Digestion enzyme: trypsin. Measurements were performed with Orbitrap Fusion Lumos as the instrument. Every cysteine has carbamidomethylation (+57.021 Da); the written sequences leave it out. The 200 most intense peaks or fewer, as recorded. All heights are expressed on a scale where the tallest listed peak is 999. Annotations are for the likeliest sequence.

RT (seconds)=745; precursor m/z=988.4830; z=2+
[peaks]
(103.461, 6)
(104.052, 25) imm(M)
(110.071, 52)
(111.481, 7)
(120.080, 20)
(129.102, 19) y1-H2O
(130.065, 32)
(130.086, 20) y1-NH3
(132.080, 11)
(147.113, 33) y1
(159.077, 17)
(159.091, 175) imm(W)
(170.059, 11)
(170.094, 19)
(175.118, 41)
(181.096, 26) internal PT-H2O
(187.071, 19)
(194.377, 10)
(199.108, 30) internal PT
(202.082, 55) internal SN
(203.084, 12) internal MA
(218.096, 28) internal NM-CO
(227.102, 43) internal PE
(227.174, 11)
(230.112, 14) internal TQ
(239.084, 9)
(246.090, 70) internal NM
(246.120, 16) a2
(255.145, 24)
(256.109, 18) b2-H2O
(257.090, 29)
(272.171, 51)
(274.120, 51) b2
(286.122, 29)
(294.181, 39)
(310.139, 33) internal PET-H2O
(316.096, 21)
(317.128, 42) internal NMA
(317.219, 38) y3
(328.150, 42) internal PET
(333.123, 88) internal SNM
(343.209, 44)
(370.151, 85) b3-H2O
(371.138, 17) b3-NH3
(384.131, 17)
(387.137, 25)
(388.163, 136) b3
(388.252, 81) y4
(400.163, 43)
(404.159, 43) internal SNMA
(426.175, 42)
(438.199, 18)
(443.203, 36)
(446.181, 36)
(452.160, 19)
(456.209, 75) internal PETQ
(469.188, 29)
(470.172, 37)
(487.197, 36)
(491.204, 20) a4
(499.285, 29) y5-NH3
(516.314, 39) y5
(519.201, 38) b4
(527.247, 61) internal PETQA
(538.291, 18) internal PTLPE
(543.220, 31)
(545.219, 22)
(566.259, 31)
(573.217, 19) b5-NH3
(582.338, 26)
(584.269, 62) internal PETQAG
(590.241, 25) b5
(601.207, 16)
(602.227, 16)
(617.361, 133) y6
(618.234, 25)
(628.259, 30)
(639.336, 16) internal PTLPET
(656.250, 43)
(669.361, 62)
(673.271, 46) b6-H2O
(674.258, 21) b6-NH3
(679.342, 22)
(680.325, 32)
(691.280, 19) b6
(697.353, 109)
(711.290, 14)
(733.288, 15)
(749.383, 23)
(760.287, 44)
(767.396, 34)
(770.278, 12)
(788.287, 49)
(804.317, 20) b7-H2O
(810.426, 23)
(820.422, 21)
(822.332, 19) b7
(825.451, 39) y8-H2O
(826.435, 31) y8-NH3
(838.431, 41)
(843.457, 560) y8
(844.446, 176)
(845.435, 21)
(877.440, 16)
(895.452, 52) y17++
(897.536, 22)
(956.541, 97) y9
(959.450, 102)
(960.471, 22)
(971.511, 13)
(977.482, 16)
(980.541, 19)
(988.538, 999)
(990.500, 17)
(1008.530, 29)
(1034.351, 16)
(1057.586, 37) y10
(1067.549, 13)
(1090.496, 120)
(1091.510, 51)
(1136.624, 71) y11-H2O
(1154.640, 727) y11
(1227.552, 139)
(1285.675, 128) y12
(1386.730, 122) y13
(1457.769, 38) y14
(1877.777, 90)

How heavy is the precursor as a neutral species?
1974.951 Da [(m/z − 1.00728) × 2].

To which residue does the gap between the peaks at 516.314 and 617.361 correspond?
Delta = 101.047; match: threonine (T) (residue mass 101.048).

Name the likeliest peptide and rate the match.
* WSNMATMPTLPETQAGIK | 0.99

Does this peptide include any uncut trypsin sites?
None.

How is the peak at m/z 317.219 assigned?
m/z 317.219 = y3; the last 3 residues (GIK), charge 1+.

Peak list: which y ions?
y1, y3, y4, y5, y6, y8, y9, y10, y11, y12, y13, y14 and y17.